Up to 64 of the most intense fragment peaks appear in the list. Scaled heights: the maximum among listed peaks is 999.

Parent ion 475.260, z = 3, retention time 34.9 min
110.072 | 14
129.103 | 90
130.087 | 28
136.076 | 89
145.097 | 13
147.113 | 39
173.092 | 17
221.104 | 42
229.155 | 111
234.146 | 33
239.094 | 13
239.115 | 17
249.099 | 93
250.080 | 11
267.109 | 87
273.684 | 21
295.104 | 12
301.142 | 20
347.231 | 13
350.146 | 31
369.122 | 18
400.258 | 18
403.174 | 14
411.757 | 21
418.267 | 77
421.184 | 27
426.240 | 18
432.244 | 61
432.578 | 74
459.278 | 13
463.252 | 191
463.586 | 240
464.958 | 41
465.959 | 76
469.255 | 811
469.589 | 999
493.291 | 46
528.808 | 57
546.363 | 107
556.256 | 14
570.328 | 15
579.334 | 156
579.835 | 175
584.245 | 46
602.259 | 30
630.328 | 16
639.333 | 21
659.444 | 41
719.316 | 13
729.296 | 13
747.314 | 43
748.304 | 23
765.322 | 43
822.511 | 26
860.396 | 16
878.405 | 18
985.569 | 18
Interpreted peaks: 110.072 = Imm-H; 129.103 = y(1)-H2O; 130.087 = y(1)-NH3; 136.076 = Imm-Y; 145.097 = internal-TA-CO; 147.113 = y(1); 173.092 = internal-TA; 234.146 = y(2); 239.115 = a(2); 249.099 = b(2)-H2O; 267.109 = b(2); 273.684 = y(5)++; 347.231 = y(3); 350.146 = b(3)-H2O; 400.258 = y(4)-H2O; 411.757 = y(7)++; 418.267 = y(4); 421.184 = b(4)-H2O; 432.244 = y(11)+++; 432.578 = y(11)+++ iso1; 469.255 = prec-H2O+++; 469.589 = prec-H2O+++ iso1; 493.291 = y(8)++; 528.808 = y(9)++; 546.363 = y(5); 570.328 = y(10)-H2O++; 579.334 = y(10)++; 579.835 = y(10)++ iso1; 584.245 = b(5)-H2O; 602.259 = b(5); 630.328 = b(11)-H2O++; 639.333 = b(11)++; 659.444 = y(6); 747.314 = b(6)-H2O; 765.322 = b(6); 822.511 = y(7); 860.396 = b(7)-H2O; 878.405 = b(7); 985.569 = y(8)
Possible sequences:
  EHTAYYIKALSK, 99%
PTMs: none
Explained intensity: 80%
Organism: Homo sapiens
Observed mass: 1422.758 Da

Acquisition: Sample origin: Homo sapiens. The proteins underwent trypsin digestion. Precursor fragmentation: HCD.